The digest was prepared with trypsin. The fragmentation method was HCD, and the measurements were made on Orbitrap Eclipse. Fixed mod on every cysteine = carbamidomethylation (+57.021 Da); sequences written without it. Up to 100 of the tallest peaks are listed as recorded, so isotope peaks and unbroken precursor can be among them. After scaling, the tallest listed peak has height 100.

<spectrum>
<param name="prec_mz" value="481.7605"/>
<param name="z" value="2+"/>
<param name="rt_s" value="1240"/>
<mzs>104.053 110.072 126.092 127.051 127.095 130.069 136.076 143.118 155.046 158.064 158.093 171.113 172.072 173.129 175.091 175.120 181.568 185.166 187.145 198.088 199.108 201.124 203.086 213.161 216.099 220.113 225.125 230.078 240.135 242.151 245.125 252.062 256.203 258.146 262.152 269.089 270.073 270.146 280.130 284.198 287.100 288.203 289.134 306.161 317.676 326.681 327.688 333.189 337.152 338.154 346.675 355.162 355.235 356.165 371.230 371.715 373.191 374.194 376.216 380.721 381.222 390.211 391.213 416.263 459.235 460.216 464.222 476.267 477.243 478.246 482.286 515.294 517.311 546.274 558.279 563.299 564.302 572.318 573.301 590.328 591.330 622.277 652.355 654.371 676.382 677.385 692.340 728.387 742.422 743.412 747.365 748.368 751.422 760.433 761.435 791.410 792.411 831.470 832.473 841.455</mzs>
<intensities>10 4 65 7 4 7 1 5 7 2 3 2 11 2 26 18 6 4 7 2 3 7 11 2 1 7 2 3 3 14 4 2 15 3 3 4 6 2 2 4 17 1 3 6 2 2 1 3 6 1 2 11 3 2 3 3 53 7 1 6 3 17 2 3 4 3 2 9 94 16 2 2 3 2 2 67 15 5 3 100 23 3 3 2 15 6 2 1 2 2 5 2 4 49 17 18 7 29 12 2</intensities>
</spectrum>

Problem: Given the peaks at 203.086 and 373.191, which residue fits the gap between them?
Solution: With a residue mass of 170.106, lysine (K) with acetylation matches the gap of 170.105.

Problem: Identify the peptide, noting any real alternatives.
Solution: MAK(+42.01)LSGASR, almost certain

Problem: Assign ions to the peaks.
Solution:
590.33  y6
477.24  y5
126.09  imm K(ac)-NH3
373.19  b3
760.43  y7
831.47  y8
175.09  a2
591.33  y6 isotope
175.12  y1
390.21  y4
761.44  y7 isotope
478.25  y5 isotope
256.20  internal K(+42.01)L-CO
242.15  internal AK(+42.01)
832.47  y8 isotope
203.09  b2
104.05  imm M
374.19  b3 isotope
201.12  internal LS
380.72  y7++
572.32  y6-H2O
143.12  imm K(ac)
245.13  y2-NH3
459.24  y5-H2O
127.10  imm K(ac)-NH3 isotope
284.20  internal K(+42.01)L
158.09  y1-NH3
258.15  internal LSG
240.14  internal LSG-H2O
262.15  y2
355.24  internal AK(+42.01)L
381.22  y7++ isotope
460.22  y5-NH3
333.19  y3
371.72  y7-H2O++
371.23  internal K(+42.01)LS
198.09  internal SGA-H2O
742.42  y7-H2O
743.41  y7-NH3
391.21  y4 isotope
173.13  internal LS-CO
216.10  internal SGA

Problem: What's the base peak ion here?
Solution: The ion observed at m/z 590.328 is y6. It represents the last 6 residues (LSGASR), charge 1+.

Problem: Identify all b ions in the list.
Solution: b2 and b3.

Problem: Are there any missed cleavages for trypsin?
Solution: None.

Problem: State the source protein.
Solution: Myosin tail region-interacting protein MTI1 (BBC1, P47068), residues 422 to 430.